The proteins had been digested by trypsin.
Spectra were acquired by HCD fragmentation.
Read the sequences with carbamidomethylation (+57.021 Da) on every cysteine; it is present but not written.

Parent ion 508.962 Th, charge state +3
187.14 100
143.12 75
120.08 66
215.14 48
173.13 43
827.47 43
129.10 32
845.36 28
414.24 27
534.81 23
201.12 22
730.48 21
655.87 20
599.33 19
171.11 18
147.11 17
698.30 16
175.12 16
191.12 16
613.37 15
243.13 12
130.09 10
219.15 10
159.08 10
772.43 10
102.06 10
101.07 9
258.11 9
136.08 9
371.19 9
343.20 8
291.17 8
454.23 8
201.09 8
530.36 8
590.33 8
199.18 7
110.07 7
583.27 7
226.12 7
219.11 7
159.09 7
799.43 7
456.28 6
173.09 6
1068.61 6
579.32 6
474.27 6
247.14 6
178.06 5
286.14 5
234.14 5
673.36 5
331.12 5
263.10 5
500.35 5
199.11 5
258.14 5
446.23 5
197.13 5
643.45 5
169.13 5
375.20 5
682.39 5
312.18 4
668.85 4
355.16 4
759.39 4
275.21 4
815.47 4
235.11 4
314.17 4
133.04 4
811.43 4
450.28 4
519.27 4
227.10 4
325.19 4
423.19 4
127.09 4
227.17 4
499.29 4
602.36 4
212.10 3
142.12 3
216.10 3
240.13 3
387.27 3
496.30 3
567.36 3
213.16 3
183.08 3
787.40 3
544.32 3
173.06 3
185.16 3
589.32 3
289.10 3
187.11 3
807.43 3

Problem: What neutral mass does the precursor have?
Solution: The value is 1523.864 Da, the product of (m/z − 1.00728) and 3.

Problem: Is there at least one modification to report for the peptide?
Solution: Negative.

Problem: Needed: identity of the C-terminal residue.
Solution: Arginine (R).

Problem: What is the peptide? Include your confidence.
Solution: {"TLIEAGLPQKVAER": 0.99}

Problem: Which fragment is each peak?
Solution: 101.07 immonium Q; 102.06 immonium E; 175.12 y1; 187.14 a2; 197.13 b2-H2O; 215.14 b2; 258.11 int EAG; 314.17 int IEA; 371.19 int IEAG; 375.20 y3; 414.24 y7^2; 474.27 y4; 499.29 y9^2; 534.81 y10^2; 590.33 y11-H2O^2; 599.33 y11^2; 602.36 y5; 655.87 y12^2; 827.47 y7; 1068.61 y10

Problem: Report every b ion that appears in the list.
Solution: b2.

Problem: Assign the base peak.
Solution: m/z 187.14 corresponds to a2, i.e. the first 2 residues (TL), charge 1+, minus CO.

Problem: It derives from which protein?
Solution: Heterogeneous nuclear ribonucleoprotein R (HNRNPR, O43390), residues 32 to 45.